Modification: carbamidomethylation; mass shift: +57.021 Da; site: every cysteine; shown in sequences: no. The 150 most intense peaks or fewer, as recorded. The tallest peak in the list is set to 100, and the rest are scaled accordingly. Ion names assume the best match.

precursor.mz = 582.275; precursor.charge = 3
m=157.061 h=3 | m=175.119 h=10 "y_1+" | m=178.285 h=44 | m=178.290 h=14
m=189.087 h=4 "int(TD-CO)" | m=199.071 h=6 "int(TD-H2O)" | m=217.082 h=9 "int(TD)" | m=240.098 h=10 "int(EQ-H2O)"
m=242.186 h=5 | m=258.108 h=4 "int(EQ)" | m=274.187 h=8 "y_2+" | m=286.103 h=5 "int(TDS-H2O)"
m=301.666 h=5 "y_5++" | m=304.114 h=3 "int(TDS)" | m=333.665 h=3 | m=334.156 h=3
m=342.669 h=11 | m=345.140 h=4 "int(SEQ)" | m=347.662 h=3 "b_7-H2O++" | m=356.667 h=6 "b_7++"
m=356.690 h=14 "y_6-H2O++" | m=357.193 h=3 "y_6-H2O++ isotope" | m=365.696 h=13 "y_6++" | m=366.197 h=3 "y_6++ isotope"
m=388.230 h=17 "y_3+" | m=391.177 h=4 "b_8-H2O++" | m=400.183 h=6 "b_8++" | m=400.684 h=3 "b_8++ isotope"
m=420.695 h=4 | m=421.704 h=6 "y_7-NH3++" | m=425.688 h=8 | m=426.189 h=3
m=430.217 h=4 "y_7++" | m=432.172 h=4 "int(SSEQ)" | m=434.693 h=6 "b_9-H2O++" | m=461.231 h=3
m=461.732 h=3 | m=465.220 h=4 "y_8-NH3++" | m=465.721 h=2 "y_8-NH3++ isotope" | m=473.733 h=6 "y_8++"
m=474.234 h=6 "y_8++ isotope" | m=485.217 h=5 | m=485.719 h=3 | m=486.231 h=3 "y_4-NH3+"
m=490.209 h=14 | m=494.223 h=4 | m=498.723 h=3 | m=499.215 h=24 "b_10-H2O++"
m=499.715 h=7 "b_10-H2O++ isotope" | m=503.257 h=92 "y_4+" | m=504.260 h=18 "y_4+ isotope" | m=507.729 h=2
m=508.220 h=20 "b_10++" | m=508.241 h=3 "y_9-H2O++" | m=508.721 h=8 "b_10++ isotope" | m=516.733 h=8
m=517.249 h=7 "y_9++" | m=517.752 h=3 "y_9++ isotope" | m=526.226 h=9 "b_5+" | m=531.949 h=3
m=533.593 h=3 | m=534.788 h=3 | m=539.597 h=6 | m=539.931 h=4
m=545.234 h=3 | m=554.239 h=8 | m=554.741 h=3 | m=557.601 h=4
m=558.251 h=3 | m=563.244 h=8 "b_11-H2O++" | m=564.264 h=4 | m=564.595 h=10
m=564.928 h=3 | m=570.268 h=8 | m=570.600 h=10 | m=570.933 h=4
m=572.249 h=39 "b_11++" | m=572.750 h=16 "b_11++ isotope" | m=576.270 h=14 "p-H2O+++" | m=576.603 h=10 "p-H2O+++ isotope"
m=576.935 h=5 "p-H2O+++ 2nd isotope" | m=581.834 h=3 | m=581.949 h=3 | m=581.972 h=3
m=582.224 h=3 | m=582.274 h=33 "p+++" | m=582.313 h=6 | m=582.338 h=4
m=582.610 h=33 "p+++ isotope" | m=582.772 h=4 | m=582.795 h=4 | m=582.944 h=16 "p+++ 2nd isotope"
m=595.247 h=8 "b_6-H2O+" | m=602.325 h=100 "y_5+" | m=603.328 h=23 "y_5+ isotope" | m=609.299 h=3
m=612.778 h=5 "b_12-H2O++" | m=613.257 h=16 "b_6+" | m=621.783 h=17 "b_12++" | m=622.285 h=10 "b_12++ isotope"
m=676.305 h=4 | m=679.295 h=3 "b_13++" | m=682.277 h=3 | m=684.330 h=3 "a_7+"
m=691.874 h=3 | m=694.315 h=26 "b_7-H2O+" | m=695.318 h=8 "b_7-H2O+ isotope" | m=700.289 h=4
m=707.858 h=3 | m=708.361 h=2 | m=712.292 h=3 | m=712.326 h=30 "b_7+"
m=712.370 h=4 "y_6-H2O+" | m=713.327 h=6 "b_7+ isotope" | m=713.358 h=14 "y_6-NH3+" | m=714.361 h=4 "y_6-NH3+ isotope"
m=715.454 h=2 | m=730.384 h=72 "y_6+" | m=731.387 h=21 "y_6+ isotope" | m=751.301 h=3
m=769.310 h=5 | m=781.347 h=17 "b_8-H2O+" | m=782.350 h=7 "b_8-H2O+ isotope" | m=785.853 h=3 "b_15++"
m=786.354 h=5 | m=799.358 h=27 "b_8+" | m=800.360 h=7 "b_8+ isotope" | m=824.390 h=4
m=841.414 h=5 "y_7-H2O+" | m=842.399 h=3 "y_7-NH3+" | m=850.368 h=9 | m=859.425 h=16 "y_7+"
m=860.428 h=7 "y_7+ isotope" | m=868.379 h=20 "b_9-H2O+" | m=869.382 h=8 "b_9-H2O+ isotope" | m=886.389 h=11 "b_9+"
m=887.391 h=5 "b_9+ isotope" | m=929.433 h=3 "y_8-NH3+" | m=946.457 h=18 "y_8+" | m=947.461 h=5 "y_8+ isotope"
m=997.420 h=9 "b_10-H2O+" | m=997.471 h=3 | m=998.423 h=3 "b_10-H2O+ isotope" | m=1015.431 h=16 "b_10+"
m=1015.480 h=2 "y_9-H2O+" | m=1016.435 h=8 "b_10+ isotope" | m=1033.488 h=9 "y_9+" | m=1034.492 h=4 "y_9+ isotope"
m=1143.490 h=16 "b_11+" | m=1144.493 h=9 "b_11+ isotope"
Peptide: ATHTDSVSSEQVDNVR (high, 99%)
PTMs: none; Molecular formula: C69H113N23O30; Explained intensity: 79%; Species: Escherichia coli; Observed mass: 1743.803 Da

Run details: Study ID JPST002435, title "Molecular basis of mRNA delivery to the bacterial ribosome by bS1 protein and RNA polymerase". Source organism: Escherichia coli. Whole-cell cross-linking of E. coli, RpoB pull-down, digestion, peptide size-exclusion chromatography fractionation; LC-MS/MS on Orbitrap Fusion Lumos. Conditions of this sample: fraction: peptide SEC fraction 11. The digest was prepared with trypsin. Data acquired on Orbitrap Fusion Lumos.